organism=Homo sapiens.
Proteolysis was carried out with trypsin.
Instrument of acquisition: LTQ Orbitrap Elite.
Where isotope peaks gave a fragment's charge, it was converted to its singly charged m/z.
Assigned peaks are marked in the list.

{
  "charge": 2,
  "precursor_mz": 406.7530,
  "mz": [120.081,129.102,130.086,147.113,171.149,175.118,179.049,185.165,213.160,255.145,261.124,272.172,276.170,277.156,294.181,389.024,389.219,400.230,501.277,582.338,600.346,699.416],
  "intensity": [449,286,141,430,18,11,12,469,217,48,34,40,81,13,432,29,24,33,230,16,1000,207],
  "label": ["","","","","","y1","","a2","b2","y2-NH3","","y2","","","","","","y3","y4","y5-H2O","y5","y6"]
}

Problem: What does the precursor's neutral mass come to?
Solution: Taking the proton mass 1.00728 off the m/z and then multiplying by 2 gives 811.491 Da.

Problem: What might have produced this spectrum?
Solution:
#1 IVVTQPR (prob. 99%)